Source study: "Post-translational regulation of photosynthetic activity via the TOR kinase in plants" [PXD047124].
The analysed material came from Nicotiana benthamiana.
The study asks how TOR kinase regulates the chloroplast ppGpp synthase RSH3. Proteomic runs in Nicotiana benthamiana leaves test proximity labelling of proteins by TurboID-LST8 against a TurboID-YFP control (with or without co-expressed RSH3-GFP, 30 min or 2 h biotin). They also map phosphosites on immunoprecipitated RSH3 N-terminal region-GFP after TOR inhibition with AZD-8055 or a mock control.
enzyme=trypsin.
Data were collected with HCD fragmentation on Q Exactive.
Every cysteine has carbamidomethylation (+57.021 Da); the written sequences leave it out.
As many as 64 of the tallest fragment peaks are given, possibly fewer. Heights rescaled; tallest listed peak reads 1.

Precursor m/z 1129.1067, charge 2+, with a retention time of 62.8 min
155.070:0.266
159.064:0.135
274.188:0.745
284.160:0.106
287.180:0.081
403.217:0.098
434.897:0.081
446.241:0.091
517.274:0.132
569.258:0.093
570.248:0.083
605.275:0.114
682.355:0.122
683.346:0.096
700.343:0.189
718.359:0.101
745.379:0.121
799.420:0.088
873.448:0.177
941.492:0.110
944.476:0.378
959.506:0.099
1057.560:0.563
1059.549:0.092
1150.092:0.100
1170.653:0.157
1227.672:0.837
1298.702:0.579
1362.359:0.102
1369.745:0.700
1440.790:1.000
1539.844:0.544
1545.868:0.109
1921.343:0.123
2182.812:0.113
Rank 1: STLTDSLVAAAGIIAQEVAGDVR (near certain)
PTMs: none; Formula: C96H165N27O35; Precursor error: +1.2 ppm; Matched intensity: 81%; Bonds covered: 15 of 22; Measured neutral mass: 2256.199 Da; Order not fixed by the main ion series: S1-T4, D5-S6, E17-V18, G20-D21, V22-R23
Peak identities:
y15	1440.790
y12	1227.672
y2	274.188
y14	1369.745
y13	1298.702
y10	1057.560
y16	1539.844
y9	944.476
b7-H2O	700.343
y8	873.448
y11	1170.653
y5	517.274
y7	745.379
b6	605.275
b10-H2O	941.492
b3-H2O	284.160
b7	718.359
b10	959.506
b4	403.217
y4	446.241
b8-H2O	799.420